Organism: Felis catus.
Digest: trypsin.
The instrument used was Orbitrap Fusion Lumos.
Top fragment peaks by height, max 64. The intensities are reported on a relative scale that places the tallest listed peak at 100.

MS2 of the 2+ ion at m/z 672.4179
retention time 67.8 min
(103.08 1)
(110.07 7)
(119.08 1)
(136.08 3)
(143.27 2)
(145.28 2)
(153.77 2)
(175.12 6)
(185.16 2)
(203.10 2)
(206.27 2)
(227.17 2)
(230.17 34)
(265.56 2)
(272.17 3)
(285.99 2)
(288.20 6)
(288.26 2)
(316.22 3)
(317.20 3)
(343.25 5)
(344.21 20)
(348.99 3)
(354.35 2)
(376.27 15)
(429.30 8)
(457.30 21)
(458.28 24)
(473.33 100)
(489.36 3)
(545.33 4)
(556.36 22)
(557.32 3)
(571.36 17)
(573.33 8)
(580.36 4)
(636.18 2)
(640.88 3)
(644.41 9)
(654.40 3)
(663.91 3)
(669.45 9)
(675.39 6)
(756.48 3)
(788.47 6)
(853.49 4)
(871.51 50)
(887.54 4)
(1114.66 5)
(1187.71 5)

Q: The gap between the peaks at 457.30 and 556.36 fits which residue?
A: Measured gap 99.06 versus residue mass 99.07: a match to valine (V).

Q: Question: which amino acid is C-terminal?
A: Lysine, i.e. K.

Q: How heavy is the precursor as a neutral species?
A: 1342.821 Da; that is (m/z − 1.00728) times 2.

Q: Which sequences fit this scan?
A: [+229.1629]-NIVLSDPK[+229.1629] [99%]

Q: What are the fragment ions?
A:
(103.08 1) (?)
(110.07 7) (?)
(119.08 1) (?)
(136.08 3) (?)
(143.27 2) (?)
(145.28 2) (?)
(153.77 2) (?)
(175.12 6) (?)
(185.16 2) (?)
(203.10 2) (?)
(206.27 2) (?)
(227.17 2) (?)
(230.17 34) (cleaved tag)
(265.56 2) (?)
(272.17 3) (?)
(285.99 2) (?)
(288.20 6) (?)
(288.26 2) (?)
(316.22 3) (a1)
(317.20 3) (?)
(343.25 5) (?)
(344.21 20) (b1)
(348.99 3) (?)
(354.35 2) (?)
(376.27 15) (y1)
(429.30 8) (a2)
(457.30 21) (b2)
(458.28 24) (?)
(473.33 100) (y2)
(489.36 3) (?)
(545.33 4) (?)
(556.36 22) (b3)
(557.32 3) (?)
(571.36 17) (?)
(573.33 8) (?)
(580.36 4) (?)
(636.18 2) (?)
(640.88 3) (?)
(644.41 9) (?)
(654.40 3) (?)
(663.91 3) (parent-NH3²⁺)
(669.45 9) (b4)
(675.39 6) (y4)
(756.48 3) (b5)
(788.47 6) (y5)
(853.49 4) (?)
(871.51 50) (b6)
(887.54 4) (y6)
(1114.66 5) (?)
(1187.71 5) (?)

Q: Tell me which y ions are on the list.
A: y1, y2, y4, y5 and y6.

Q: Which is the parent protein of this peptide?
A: Enoyl-CoA hydratase domain-containing protein 3, mitochondrial (ECHDC3, A0ABI7XWY7), residues 49 to 56.

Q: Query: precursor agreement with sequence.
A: Calculated m/z 672.4186 implies an error of -1.0 ppm.

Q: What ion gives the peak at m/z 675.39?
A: The peak at m/z 675.39 is y4: the last 4 residues (SDPK), charge 1+.